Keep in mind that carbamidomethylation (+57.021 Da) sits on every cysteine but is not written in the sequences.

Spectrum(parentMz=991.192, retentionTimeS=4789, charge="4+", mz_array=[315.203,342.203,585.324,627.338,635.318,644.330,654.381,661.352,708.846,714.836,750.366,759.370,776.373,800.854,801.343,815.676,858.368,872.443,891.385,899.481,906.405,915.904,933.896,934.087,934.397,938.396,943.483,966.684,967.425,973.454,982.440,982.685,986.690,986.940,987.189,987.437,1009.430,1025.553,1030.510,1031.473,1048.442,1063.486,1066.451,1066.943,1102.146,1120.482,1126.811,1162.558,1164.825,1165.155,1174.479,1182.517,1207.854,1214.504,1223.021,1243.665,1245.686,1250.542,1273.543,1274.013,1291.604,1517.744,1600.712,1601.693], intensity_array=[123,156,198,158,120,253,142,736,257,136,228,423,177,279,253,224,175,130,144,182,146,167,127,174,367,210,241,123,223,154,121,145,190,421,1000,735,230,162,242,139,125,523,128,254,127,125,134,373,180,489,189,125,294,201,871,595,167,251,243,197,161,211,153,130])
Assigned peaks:
ion	m/z
y7	661.352
y8	776.373
y11	1063.486
y12	1162.558
y13	1291.604
y14++	714.836
y16	1600.712
y16++	800.854
y17++	858.368
y20++	1009.430
y21++	1066.451
y23++	1174.479
y24++	1223.021
y24+++	815.676
y25++	1273.543
y34+++	1164.825
y36+++	1250.542
b3	342.203
b5	585.324
b8	872.443
b9	943.483
b10	1030.510
b12++	644.330
b13++	708.846
b14	1517.744
b14++	759.370
y3-H2O	315.203
y18-H2O++	906.405
y24-NH3++	1214.504
y31-NH3++	1601.693
b12-H2O++	635.318
b14-H2O++	750.366
p-H2O++++	986.690
p-NH3++++	986.940
p-NH3++++ isotope	987.189
p-NH3++++ 2nd isotope	987.437
y34+++ isotope	1165.155
Potential peptides:
#1 VIEKDASEASKEETPSENGMNN(+0.98)GDHEVASEDGPSSVSK | more likely than not
#2 VIEKDASEASKEETPSEN(+0.98)GMNNGDHEVASEDGPSSVSK | less likely

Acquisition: Digestion: trypsin. Analysis was carried out on Q Exactive.